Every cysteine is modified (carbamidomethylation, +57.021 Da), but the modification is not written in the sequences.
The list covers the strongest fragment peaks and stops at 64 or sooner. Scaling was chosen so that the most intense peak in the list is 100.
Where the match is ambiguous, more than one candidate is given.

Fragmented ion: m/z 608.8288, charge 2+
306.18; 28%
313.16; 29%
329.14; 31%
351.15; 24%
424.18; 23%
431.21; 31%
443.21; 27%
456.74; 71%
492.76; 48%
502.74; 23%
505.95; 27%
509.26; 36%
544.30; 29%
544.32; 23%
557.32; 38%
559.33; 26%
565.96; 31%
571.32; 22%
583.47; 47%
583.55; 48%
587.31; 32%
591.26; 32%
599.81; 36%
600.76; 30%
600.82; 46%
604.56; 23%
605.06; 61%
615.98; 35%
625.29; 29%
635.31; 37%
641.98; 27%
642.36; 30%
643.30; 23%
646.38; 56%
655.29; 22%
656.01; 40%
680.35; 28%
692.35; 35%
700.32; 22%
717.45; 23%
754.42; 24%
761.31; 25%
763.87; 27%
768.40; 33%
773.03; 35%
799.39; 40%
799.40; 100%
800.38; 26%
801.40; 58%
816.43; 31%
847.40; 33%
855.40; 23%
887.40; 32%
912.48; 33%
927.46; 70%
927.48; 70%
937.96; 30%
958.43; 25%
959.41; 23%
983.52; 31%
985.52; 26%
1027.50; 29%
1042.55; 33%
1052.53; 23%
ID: LREGDEVIASK, probability 0.95
Intensity explained: 15%; Backbone bonds with an ion: 5 of 10; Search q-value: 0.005; Organism: Candidatus Lokiarchaeum; Stretches of unproven order: L1-D5, S10-K11
Interpreted peaks:
* 456.74 = b8++
* 646.38 = y6
* 700.32 = b6
* 799.39 = b7
* 801.40 = y8-NH3
* 912.48 = b8
* 983.52 = b9
* 1052.53 = b10-H2O

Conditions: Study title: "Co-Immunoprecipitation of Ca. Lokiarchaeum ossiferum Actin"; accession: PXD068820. Sample origin: Candidatus Lokiarchaeum ossiferum. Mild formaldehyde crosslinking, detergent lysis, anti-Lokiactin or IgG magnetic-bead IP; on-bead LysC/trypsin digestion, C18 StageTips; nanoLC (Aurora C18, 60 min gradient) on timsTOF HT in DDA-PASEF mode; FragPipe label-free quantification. The digest was prepared with trypsin. The mass spectrometer used for acquisition was timsTOF HT.